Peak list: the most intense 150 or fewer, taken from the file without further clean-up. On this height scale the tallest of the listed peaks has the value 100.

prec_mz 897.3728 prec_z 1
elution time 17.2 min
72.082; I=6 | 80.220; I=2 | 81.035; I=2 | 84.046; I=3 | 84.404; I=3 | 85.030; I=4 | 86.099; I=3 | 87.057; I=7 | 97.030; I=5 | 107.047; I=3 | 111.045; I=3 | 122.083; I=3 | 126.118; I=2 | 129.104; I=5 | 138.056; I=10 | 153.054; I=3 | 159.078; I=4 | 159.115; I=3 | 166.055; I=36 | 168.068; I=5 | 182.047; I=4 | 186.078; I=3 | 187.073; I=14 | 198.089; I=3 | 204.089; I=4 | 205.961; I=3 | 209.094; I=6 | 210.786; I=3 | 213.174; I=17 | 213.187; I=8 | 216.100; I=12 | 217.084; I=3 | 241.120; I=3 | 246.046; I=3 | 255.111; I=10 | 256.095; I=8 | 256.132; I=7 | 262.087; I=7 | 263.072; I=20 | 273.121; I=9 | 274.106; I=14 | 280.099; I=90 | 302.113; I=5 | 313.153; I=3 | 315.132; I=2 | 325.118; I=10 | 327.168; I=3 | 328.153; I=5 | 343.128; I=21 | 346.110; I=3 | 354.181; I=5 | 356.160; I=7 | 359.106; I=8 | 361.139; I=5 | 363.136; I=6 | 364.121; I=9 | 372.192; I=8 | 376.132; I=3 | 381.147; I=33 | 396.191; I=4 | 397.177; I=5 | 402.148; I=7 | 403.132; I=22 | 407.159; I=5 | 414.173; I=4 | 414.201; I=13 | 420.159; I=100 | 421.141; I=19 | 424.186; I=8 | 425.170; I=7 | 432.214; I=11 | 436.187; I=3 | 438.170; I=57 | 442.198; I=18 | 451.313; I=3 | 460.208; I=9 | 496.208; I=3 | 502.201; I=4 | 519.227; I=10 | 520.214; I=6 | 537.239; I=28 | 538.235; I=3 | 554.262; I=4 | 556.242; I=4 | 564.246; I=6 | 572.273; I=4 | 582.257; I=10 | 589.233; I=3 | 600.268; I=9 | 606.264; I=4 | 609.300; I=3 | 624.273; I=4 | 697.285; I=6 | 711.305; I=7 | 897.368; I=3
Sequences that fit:
1. GESSVGTNM(ox) (0.99)
Elemental formula: C33H56N10O17S
Explained intensity: 63%
Backbone bonds with an ion: 7 of 8
Protein's organism: Homo sapiens
Neutral mass: 896.366 Da
Peak annotations: imm(V) = 72.08, imm(E-H2O) = 84.05, imm(N) = 87.06, a2 = 159.08, y1 = 166.06, b2 = 187.07, y2-CH4SO = 216.10, int(ES) = 217.08, int(GTN-H2O) = 255.11, y2-H2O = 262.09, int(GTN) = 273.12, b3 = 274.11, y2 = 280.10, b4-H2O = 343.13, b4 = 361.14, y3-H2O = 363.14, int(VGTN) = 372.19, y3 = 381.15, y4-H2O = 420.16, y4-NH3 = 421.14, a5 = 432.21, y4 = 438.17, b5-H2O = 442.20, b5 = 460.21, y5-H2O = 519.23, y5-NH3 = 520.21, y5 = 537.24, y5 isotope = 538.24, b7-H2O = 600.27, y6-H2O = 606.26, y6 = 624.27, y7 = 711.31, precursor = 897.37

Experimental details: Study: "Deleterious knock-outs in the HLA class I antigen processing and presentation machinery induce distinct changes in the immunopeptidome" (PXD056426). Biological source: Homo sapiens. The sample: strain: HAP1; material: cultured cells; extract: HLA class I immunopeptides (W6/32 immunoprecipitation). Protease digestion: not performed. MS instrument: Q Exactive HF | fragmentation: HCD.